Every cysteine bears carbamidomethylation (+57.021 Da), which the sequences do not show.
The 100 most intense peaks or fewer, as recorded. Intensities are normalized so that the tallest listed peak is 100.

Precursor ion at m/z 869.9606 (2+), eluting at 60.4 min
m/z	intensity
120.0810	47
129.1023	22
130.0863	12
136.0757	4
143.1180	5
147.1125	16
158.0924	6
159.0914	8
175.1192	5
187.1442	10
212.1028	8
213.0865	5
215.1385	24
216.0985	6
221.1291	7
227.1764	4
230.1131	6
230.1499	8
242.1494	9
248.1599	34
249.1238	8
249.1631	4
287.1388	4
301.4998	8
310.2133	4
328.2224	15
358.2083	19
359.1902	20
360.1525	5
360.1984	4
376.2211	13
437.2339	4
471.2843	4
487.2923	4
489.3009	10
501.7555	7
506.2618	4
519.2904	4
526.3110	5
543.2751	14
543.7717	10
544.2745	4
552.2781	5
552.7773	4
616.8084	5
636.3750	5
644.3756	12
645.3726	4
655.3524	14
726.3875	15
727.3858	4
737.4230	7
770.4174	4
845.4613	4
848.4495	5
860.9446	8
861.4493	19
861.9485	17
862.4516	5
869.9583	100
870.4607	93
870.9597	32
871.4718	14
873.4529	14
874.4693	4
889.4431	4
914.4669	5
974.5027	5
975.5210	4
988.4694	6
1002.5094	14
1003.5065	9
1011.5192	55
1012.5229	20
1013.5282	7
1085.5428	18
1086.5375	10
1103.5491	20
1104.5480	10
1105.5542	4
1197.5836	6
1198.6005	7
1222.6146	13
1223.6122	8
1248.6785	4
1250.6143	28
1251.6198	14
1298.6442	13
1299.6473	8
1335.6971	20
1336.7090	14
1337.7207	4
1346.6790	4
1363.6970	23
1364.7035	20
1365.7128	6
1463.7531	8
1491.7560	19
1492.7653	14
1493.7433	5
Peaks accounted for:
y1 +K 147.11
y2 +T 248.16
y3 +Q 376.22
y4 +L 489.30
y5 +F 636.38
y6 +T 737.42
b5 526.31
b6 +E 655.35
b7 +A 726.39
b8 +F 873.45
b8^2 437.23
b9 +E 1002.51
b9^2 501.76
b10 +T 1103.55
b10^2 552.28
b11 +F 1250.61
b12 +L 1363.70
b13 +Q 1491.76
y1-H2O 129.10
y1-NH3 130.09
y2-H2O 230.15
y3-H2O 358.21
y3-NH3 359.19
y4-H2O 471.28
y7-H2O 848.45
b10-H2O 1085.54
b10-H2O^2 543.28
b11-H2O^2 616.81
b12-NH3 1346.68
a8 845.46
a9 974.50
a11 1222.61
p-H2O^2 860.94
p-NH3^2 861.45
p^2 869.96
QT-H2O internal 212.10
TF-CO internal 221.13
QT internal 230.11
LQ internal 242.15
TF internal 249.12
immonium F 120.08
y2 13C 249.16
b10-H2O^2 13C 543.77
b10-H2O^2 13C2 544.27
b10^2 13C 552.78
b7 13C 727.39
p-NH3^2 13C 861.95
p-NH3^2 13C2 862.45
p^2 13C 870.46
p^2 13C2 870.96
b9 13C 1003.51
b10-H2O 13C 1086.54
b10 13C 1104.55
b10 13C2 1105.55
a11 13C 1223.61
b11 13C 1251.62
b12 13C 1364.70
b12 13C2 1365.71
b13 13C 1492.77
Top candidate: RLNAAEAFETFLQTK (0.99)
Modified residues: none
Molecular formula: C78H123N21O24
Calculated mass: 1737.9050 Da
Cleavages seen: 10 of 14
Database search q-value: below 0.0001
Protein match: Multifunctional oxoglutarate decarboxylase/oxoglutarate dehydrogenase thiamine pyrophosphate-binding subunit/dihydrolipoyllysine-residue succinyltransferase subunit (OGH68_24680, A0ABY6IBF5)
Residues: 528-542
Taxon: Streptomyces peucetius
Precursor neutral mass: 1737.907 Da
Apparently also in the isolation window: TLLITWPGSGPENVVR (2+), giving y1 175.12, b2 215.14, b3 328.22, y7 770.42, y9 914.47, y10 1011.52, y12 1298.64

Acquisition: This sample is of Streptomyces peucetius subsp. caesius origin. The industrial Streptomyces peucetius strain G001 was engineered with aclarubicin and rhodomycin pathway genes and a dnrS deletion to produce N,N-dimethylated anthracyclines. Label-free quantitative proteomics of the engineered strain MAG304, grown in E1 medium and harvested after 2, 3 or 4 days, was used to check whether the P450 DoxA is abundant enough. Cleavage enzyme: trypsin. MS/MS on Q Exactive HF, fragmentation by HCD.